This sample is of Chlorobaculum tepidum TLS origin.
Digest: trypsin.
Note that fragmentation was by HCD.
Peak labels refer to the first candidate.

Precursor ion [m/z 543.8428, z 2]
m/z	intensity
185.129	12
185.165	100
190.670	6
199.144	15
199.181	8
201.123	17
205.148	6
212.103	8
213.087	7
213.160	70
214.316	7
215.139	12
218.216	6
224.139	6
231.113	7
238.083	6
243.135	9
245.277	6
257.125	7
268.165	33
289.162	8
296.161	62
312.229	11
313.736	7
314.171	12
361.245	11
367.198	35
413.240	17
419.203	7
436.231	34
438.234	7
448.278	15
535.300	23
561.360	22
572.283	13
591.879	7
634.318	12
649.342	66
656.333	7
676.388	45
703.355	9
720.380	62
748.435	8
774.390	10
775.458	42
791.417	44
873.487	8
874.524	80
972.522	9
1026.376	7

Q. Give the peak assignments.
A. 361.245 y3 | 448.278 y4 | 561.360 y5 | 676.388 y6 | 775.458 y7 | 874.524 y8 | 213.160 b2 | 312.229 b3 | 185.165 a2 | 314.171 int. VVD | 413.240 int. VVVD

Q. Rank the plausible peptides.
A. LVVVDISTIK
Assignment confidence: 0.99
Lower-ranked matches: n/a

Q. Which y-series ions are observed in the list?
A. y3, y4, y5, y6, y7 and y8.

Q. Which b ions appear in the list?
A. b2 and b3.

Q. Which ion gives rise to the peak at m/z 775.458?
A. m/z 775.458 is y7: the last 7 residues (VDISTIK), charge 1+.

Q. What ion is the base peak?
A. m/z: 185.165 | Ion: a2 | Description: the first 2 residues (LV), charge 1+, minus CO